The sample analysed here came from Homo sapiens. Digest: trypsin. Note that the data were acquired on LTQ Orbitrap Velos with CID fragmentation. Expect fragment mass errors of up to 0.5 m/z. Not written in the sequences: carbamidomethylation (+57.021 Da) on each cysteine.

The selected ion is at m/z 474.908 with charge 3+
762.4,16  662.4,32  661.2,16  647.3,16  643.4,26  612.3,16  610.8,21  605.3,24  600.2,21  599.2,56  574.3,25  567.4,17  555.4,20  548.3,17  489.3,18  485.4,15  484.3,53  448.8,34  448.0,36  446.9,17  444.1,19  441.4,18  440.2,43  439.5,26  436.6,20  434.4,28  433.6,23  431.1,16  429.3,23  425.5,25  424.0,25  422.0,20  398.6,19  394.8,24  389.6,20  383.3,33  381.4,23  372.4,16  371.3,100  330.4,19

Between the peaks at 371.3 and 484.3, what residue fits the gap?
Observed difference: 113.0. Matching residue: leucine or isoleucine (L/I). Residue mass: 113.1.

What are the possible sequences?
- K(+8)K(+8)DEGSYDLGER(+10) (prob. 99%)

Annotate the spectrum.
371.3: y3
372.4: y3 13C
425.5: y7^2+
484.3: y4
485.4: y4 13C
555.4: b10^2+
574.3: b5
599.2: y5
600.2: y5 13C
661.2: b6
762.4: y6

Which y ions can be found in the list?
y3, y4, y5, y6 and y7.

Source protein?
Syndecan-2 (SDC2, P34741), residues 173 to 184.

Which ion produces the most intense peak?
m/z 371.3 represents y3, namely the last 3 residues (GER), charge 1+.

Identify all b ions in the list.
b5, b6 and b10.